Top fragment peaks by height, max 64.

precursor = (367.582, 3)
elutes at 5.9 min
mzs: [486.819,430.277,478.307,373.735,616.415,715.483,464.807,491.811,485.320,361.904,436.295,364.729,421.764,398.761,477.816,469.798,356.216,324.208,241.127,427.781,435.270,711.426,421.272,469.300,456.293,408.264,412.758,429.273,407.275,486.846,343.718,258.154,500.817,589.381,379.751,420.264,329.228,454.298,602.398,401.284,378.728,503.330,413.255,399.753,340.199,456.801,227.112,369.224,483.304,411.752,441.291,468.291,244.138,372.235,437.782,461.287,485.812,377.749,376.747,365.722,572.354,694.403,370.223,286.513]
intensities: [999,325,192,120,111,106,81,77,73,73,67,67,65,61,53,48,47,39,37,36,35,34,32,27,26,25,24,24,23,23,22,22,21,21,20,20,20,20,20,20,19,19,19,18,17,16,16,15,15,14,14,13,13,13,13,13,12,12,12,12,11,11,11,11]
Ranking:
* KTRVKSRIL (80%)
* TRVKSRILK (15%)
Different peptides fit this precursor.
Precursor neutral mass: 1099.724 Da
Annotated peaks (first sequence):
y8++: 486.819
y8-NH3++: 478.307
y5: 616.415
y6: 715.483
b4: 485.320
precursor-NH3+++: 361.904
y7++: 436.295
y8-H2O++: 477.816
y7-NH3++: 427.781
int(TR): 258.154
b7-NH3++: 420.264
y3: 401.284
b3-NH3: 369.224
b4-NH3: 468.291
int(KSR): 372.235

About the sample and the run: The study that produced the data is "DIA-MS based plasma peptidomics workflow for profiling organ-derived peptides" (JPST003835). Species of origin: Mus musculus. Conditions of this sample: material: muscle; extract: endogenous peptide extract. Enzyme: none (no digestion step). The data come from timsTOF HT.